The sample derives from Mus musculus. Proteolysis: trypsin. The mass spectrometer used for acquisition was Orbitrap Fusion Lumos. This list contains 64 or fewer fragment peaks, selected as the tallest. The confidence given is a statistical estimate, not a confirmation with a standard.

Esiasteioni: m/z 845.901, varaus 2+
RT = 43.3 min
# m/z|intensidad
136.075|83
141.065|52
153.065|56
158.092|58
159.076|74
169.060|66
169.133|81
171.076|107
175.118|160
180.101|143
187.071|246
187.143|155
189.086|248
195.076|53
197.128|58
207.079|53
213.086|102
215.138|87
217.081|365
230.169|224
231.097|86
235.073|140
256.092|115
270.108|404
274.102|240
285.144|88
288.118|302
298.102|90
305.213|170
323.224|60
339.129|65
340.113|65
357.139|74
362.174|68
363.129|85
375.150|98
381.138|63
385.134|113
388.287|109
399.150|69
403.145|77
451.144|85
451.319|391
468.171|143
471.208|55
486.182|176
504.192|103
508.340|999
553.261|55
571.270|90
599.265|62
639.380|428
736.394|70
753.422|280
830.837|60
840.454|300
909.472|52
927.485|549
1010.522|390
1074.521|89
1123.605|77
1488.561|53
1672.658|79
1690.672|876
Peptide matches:
1) SEGETIM(ox)SSNMGK(tmtpro) 0.99
Monoisotopic mass: 1689.7874 Da
Cleavages seen: 11 of 12
Source protein: Coatomer subunit delta (Arcn1, Q5XJY5)
Location: 244-256
Organism: Mus musculus
Precursor neutral mass: 1689.787 Da
Order not fixed by the main ion series: S1-E2
Matched peaks: 159.076 [int EG-28]; 169.060 [int EG-18]; 187.071 [int EG]; 187.143 [int TI-28]; 189.086 [a2]; 197.128 [int TI-18]; 207.079 [int M(ox)S-28]; 213.086 [int ET-18]; 215.138 [int TI]; 217.081 [b2]; 231.097 [int ET]; 235.073 [int M(ox)S]; 256.092 [b3-18]; 270.108 [int GET-18]; 274.102 [b3]; 288.118 [int GET]; 305.213 [cleaved tag]; 362.174 [int TIM(ox)]; 375.150 [a4]; 385.134 [b4-18]; 403.145 [b4]; 451.319 [y1]; 486.182 [b5-18]; 504.192 [b5]; 508.340 [y2]; 599.265 [b6-18]; 639.380 [y3]; 736.394 [y4-17]; 753.422 [y4]; 840.454 [y5]; 909.472 [y6-18]; 927.485 [y6]; 1010.522 [y7-64]; 1074.521 [y7]; 1123.605 [y8-64]